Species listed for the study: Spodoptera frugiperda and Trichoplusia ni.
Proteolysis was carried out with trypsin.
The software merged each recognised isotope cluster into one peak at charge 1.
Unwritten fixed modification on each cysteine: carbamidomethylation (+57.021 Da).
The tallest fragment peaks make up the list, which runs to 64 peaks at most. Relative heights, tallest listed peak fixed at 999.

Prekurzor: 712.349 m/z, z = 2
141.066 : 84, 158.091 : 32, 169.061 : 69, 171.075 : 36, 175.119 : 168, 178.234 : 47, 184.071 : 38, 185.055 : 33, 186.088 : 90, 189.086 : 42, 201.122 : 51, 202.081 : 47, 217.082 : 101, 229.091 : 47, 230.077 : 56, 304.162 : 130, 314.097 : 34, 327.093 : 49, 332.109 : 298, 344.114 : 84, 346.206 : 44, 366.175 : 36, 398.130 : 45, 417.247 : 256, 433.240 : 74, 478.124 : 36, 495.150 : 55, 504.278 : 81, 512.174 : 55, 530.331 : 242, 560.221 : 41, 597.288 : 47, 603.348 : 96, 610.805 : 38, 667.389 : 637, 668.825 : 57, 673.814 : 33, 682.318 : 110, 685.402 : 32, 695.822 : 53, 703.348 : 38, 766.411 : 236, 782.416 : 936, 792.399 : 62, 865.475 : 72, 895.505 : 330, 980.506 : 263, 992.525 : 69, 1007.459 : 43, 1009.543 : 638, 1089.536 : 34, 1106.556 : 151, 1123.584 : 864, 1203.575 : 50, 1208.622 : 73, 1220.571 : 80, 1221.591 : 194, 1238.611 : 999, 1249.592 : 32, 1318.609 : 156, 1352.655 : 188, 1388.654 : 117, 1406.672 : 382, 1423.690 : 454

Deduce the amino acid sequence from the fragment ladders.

Charge 2+ and m/z 712.349 put the neutral mass of the precursor at 1422.683 Da.

y ladder from the C-terminus, baseline water + proton = 19.018:
y1 175.119: +156.101 = R
y2 304.162: +129.043 = E
y3 417.247: +113.085 = L/I
y4 530.331: +113.084 = L/I
y5 667.389: +137.058 = H
y6 782.416: +115.027 = D
y7 895.505: +113.089 = L/I
y8 1009.543: +114.038 = N
y9 1123.584: +114.041 = N
y10 1238.611: +115.027 = a gap consistent with D
y11 1352.655: +114.044 = N
What remains between the final y ion and the whole peptide (MH+)? 71.04 = A

Reading from the N-terminal end, the b series starts at a proton (1.007):
b2 186.088: +185.081 = perhaps A + N, or G + Q (order unknown)
b(n) 1007.459: +821.371 = a gap of unknown composition
b(n) 1249.592: +242.133 = perhaps E + L/I, or K + N (order unknown)
The last b ion falls 156.09 short of MH+ minus water, which corresponds to R

Partial sequence: AN[115.027 Da]NNLDHLLER. I and L are not distinguished.

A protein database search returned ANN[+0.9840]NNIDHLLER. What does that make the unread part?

The gap of 115.027 is N[+0.9840], calculated 115.027.
The whole peptide comes to 1422.685 Da, against 1422.683 measured.

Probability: 99%
Fragment assignments:
* 158.09 = a2
* 169.06 = b2-NH3
* 175.12 = y1
* 186.09 = b2
* 202.08 = int NN[+0.9840]-CO
* 229.09 = int NN
* 230.08 = int NN[+0.9840]
* 304.16 = y2
* 366.18 = int IDH
* 398.13 = b4-NH3
* 417.25 = y3
* 512.17 = b5-NH3
* 530.33 = y4
* 610.81 = y10-H2O^2+
* 667.39 = y5
* 703.35 = parent-H2O^2+
* 782.42 = y6
* 895.51 = y7
* 992.53 = y8-NH3
* 1007.46 = b9
* 1009.54 = y8
* 1106.56 = y9-NH3
* 1123.58 = y9
* 1221.59 = y10-NH3
* 1238.61 = y10
* 1249.59 = b11
* 1352.66 = y11
* 1423.69 = parent